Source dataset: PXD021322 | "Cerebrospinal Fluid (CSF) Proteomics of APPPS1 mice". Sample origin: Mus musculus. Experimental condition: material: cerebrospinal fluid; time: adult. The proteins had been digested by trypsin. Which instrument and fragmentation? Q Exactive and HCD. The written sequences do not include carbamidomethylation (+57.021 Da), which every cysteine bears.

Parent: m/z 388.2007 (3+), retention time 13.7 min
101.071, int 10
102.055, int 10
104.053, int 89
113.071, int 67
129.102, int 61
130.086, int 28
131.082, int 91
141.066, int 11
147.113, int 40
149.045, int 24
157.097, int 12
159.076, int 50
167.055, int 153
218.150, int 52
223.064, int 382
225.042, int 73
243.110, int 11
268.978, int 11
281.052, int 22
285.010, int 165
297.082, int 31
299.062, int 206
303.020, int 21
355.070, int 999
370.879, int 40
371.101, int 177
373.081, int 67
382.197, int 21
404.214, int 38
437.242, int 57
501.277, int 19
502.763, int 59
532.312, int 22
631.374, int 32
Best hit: GTMNQVKGEAK - 0.99
Precursor error: -0.8 ppm; Explained intensity: 21%; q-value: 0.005; Specificity: one end was not made by the enzyme; Residues the ladder does not order: G1-T2, N4-Q5, G8-E9
What each peak is:
101.071,immonium Q
102.055,immonium E
104.053,immonium M
129.102,y1-H2O
130.086,y1-NH3
131.082,a2
141.066,b2-H2O
147.113,y1
159.076,b2
218.150,y2
382.197,prec-H2O+++
404.214,y4
437.242,y8++
502.763,y9++
532.312,y5
631.374,y6